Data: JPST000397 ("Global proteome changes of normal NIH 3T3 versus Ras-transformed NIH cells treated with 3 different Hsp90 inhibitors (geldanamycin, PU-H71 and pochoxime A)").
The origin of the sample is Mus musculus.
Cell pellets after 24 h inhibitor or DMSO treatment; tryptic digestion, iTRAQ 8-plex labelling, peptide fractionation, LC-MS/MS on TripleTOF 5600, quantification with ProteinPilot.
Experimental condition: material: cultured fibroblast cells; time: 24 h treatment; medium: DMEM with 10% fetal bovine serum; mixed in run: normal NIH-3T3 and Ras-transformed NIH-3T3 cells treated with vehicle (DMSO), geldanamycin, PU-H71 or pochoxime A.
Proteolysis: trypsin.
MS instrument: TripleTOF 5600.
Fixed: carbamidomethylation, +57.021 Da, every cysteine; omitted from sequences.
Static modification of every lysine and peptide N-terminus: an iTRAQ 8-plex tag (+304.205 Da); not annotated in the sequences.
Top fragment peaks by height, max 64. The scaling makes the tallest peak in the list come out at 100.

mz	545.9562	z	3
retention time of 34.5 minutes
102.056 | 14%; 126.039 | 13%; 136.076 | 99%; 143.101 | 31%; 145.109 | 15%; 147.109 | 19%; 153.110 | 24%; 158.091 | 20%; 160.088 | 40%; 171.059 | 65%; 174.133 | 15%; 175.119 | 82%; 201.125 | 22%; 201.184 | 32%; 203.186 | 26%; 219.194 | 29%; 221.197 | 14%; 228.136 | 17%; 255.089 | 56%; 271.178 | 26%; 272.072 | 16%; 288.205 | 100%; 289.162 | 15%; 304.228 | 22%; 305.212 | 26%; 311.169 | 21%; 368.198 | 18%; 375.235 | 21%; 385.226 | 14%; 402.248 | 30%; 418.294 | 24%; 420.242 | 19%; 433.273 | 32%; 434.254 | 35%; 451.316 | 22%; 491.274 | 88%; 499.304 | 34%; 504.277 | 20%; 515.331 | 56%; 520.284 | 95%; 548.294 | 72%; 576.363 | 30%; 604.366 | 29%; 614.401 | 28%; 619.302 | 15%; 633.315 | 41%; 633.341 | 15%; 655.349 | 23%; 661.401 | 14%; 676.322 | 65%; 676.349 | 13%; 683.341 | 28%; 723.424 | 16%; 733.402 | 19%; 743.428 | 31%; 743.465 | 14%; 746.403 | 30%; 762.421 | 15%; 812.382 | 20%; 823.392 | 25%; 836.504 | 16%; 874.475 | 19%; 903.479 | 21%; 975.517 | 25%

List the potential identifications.
EGIECEVINLR
Assignment confidence: confident, 99%

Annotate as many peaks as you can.
288.205 is y2+, 491.274 is b2+, 175.119 is y1+, 515.331 is y4+, 434.254 is b1+, 743.428 is y6+, 402.248 is y3+, 576.363 is a3+, 604.366 is b3+, 614.401 is y5+, 305.212 is tag ion, 271.178 is y2-NH3+, 903.479 is y7+, 158.091 is y1-NH3+, 733.402 is b4+, 102.056 is immonium E, 385.226 is y3-NH3+